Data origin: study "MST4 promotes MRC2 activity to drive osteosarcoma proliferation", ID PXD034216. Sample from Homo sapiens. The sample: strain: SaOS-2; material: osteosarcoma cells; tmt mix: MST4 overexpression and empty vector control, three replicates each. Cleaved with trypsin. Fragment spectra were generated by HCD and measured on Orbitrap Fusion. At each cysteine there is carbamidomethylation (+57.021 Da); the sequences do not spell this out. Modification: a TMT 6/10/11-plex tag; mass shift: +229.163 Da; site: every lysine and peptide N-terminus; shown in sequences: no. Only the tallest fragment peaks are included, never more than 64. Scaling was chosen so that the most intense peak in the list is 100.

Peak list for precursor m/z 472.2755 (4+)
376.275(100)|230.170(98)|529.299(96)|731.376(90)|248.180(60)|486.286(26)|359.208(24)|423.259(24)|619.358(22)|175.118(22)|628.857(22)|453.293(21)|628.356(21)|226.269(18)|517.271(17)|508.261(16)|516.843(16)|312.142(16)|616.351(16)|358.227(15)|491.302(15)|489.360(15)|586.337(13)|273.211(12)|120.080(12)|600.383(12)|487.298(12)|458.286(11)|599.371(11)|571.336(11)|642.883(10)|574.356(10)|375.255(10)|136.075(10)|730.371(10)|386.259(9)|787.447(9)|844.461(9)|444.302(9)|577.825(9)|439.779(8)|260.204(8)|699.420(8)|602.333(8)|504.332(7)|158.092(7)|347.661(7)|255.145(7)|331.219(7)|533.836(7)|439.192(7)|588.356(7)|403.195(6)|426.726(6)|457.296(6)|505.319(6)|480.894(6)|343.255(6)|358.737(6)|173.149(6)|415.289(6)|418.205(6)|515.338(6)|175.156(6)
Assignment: KEEPDPLQDK
Estimated confidence: 99%
Modifications: only the fixed ones; Molecular formula: C75[13C]12H143N16[15N]3O26; Theoretical neutral mass: 1885.0765 Da; Mass error: -1.9 ppm; Explained intensity: 34%; Species: Homo sapiens; Neutral mass: 1885.073 Da; Order not shown by the fragments: K1-E2, P4-D5
Marked peaks: 376.28 -> y1, 230.17 -> whole tag, 529.30 -> b5++, 423.26 -> b3++, 619.36 -> y3, 491.30 -> y2, 577.83 -> b6++, 602.33 -> y3-NH3, 358.74 -> b2++